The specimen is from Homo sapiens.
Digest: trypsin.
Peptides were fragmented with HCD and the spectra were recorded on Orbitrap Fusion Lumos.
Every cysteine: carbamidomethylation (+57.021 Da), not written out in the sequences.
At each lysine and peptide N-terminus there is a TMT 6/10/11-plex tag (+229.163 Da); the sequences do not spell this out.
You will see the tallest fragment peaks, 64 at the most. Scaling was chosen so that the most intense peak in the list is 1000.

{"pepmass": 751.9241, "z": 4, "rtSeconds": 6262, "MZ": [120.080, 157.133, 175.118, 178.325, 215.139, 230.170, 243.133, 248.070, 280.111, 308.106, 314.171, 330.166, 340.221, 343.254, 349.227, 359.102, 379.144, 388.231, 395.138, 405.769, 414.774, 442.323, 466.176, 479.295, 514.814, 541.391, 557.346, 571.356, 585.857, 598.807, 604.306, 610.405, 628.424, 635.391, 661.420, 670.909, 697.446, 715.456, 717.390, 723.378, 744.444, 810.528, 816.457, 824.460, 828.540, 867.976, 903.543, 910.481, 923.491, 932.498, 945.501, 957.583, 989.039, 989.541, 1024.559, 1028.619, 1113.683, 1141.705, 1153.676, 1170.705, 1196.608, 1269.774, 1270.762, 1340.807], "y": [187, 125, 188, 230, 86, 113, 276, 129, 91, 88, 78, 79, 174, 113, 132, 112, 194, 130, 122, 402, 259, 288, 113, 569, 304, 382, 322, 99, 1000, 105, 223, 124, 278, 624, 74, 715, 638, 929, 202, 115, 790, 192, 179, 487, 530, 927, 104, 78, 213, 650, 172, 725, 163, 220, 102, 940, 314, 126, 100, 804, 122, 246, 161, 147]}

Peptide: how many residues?
Residue count: 23.

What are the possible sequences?
LVVSSLEALESCFAVGPIIEKER
P(correct): 0.99

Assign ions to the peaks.
imm(F) = 120.080 | y1 = 175.118 | internal-LE-CO = 215.139 | tag ion = 230.170 | internal-LE = 243.133 | internal-SC = 248.070 | internal-CF-CO = 280.111 | internal-CF = 308.106 | internal-LEA = 314.171 | internal-SLE = 330.166 | b1 = 343.254 | internal-CFA = 379.144 | internal-SCF = 395.138 | b2 = 442.323 | internal-SCFA = 466.176 | b3 = 541.391 | y7^2 = 557.346 | y8^2 = 585.857 | b4 = 628.424 | y9^2 = 635.391 | y3 = 661.420 | y10^2 = 670.909 | b5-H2O = 697.446 | b5 = 715.456 | y11^2 = 744.444 | b6-H2O = 810.528 | y12^2 = 824.460 | b6 = 828.540 | y13^2 = 867.976 | y5 = 903.543 | y14-H2O^2 = 923.491 | y14^2 = 932.498 | b7 = 957.583 | y15^2 = 989.039 | y15^2+i = 989.541 | y16^2 = 1024.559 | b8 = 1028.619 | y7 = 1113.683 | b9 = 1141.705 | y8-NH3 = 1153.676 | y8 = 1170.705 | y9 = 1269.774 | y10 = 1340.807

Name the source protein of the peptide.
E3 ubiquitin-protein ligase UBR4 (UBR4, Q5T4S7), residues 2478 to 2500.

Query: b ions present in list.
b1, b2, b3, b4, b5, b6, b7, b8 and b9.